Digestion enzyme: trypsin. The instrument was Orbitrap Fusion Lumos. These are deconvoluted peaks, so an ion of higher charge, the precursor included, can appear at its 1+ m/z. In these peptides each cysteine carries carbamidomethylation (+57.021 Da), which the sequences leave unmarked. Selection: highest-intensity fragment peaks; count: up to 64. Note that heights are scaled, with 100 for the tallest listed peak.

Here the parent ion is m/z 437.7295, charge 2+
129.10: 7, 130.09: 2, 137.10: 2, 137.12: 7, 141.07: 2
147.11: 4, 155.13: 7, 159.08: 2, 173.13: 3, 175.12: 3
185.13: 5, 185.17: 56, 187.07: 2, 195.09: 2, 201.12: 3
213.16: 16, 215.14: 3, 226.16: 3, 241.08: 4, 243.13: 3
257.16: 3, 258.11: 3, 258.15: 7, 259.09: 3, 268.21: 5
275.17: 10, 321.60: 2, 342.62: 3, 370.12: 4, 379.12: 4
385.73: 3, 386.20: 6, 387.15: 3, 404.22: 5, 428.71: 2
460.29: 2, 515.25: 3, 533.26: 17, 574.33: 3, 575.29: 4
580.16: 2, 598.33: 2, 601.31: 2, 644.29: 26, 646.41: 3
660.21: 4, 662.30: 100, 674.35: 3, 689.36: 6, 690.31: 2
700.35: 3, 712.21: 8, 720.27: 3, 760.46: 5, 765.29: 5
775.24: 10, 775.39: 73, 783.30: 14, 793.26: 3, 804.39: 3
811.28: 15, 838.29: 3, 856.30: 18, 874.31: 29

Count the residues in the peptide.
A total of 7 residues.

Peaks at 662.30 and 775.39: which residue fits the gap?
The match is leucine or isoleucine (L/I): gap 113.09, residue mass 113.08.

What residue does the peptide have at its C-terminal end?
K, that is, lysine.

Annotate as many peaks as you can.
147.11 y_1; 275.17 y_2; 404.22 y_3; 533.26 y_4; 662.30 y_5; 775.39 y_6; 213.16 b_2; 129.10 y_1-H2O; 130.09 y_1-NH3; 257.16 y_2-H2O; 258.15 y_2-NH3; 386.20 y_3-H2O; 515.25 y_4-H2O; 644.29 y_5-H2O; 185.17 a_2; 215.14 internal-LE-CO; 241.08 internal-EE-H2O; 243.13 internal-LE; 258.11 internal-EQ; 259.09 internal-EE; 387.15 internal-EEQ

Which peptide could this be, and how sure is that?
VLEEEQK (confidence 99%)

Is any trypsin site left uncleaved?
Zero missed sites.

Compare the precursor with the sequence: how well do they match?
Theoretical m/z 437.7295; mass error +0.1 ppm.